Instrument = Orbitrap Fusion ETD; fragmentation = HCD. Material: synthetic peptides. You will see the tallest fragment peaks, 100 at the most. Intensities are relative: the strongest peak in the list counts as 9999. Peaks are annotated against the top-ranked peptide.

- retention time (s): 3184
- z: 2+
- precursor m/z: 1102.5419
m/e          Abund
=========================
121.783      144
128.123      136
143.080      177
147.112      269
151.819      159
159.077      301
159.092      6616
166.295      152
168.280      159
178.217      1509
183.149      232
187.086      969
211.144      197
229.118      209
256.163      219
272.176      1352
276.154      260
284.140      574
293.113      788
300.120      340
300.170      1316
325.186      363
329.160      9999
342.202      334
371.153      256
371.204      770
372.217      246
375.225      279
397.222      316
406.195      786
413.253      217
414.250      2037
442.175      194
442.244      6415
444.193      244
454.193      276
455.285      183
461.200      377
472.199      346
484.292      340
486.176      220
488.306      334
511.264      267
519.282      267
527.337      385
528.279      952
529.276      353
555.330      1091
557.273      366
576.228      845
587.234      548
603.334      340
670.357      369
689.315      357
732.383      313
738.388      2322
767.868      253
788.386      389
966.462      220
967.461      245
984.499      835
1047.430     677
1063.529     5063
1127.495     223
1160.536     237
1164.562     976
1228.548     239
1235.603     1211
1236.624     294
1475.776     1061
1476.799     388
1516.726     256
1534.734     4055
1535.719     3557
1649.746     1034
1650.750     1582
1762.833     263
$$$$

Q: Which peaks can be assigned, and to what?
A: y1 +K = 147.112, y2 +E = 276.154, y3 +V = 375.225, y4 +L = 488.306, y5 +D = 603.334, y6 +E = 732.383, y8 +SF = 966.462, y9 +P = 1063.529, y10 +T = 1164.562, y11 +A = 1235.603, y14 +PSD = 1534.734, y14^2+ = 767.868, y15 +D = 1649.746, y16 +I = 1762.833, b2 +AA = 143.080, b3 +W = 329.160, b4 +L = 442.244, b5 +I = 555.330, b6 +D = 670.357, y14-H2O = 1516.726, a4 = 414.250, a5 = 527.337, ID internal = 229.118, WL-CO internal = 272.176, DPS internal = 300.120, WL internal = 300.170, LID internal = 342.202, PSDA internal = 371.153, AWL internal = 371.204, WLI internal = 413.253, PSFE internal = 461.200, PSDAT internal = 472.199, AWLI internal = 484.292, WLID internal = 528.279, PSFED internal = 576.228, PSFEDL internal = 689.315, imm W = 159.092, WLID internal isotope = 529.276, y8 isotope = 967.461, y11 isotope = 1236.624, y14 isotope = 1535.719, y15 isotope = 1650.750

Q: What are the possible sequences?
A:
* AAWLIDPSDATPSFEDLVEK 99%

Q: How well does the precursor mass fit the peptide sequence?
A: The calculated m/z is 1102.5415, so the error is +0.3 ppm.